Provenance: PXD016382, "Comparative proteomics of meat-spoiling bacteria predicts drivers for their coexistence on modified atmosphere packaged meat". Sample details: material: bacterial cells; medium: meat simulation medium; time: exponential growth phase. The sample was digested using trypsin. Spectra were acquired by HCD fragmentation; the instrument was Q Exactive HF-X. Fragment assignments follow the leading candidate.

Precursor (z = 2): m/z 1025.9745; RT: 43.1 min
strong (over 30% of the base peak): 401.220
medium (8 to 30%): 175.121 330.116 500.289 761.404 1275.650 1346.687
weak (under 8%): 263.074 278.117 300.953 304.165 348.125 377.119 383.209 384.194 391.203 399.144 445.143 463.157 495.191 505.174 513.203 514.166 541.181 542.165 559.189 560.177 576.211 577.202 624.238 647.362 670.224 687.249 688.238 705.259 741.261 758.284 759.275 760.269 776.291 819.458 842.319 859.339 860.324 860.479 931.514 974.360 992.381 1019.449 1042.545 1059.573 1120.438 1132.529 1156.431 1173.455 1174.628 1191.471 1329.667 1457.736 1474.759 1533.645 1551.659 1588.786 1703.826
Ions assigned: y1 at 175.121 | y2 at 304.165 | y3 at 401.220 | y4 at 500.289 | y5 at 647.362 | y6 at 761.404 | y7 at 860.479 | y8 at 931.514 | y9 at 1059.573 | y11 at 1275.650 | y12 at 1346.687 | y13 at 1474.759 | y14 at 1588.786 | y15 at 1703.826 | b3 at 348.125 | b4 at 463.157 | b5 at 577.202 | b6 at 705.259 | b7 at 776.291 | b9 at 992.381 | b10 at 1120.438 | b11 at 1191.471 | b14 at 1551.659 | y3-H2O at 383.209 | y3-NH3 at 384.194 | y9-NH3 at 1042.545 | y12-NH3 at 1329.667 | y13-NH3 at 1457.736 | b3-H2O at 330.116 | b4-H2O at 445.143 | b5-CH4SO at 513.203 | b5-H2O at 559.189 | b5-NH3 at 560.177 | b6-H2O at 687.249 | b6-NH3 at 688.238 | b7-H2O at 758.284 | b7-NH3 at 759.275 | b8-H2O at 859.339 | b8-NH3 at 860.324 | b9-H2O at 974.360 | b11-H2O at 1173.455 | b14-H2O at 1533.645 | internal M[Oxidation]D at 263.074 | internal M[Oxidation]DN at 377.119 | internal M[Oxidation]DNQ at 505.174
Matches:
- EAM[Oxidation]DNQATDQAVNFVPER (99%)
Calculated monoisotopic mass: 2049.9062 Da; Intensity explained: 89%; Cleavages seen: 14 of 17; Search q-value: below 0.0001; Residues the ladder does not order: E1-M3, T8-D9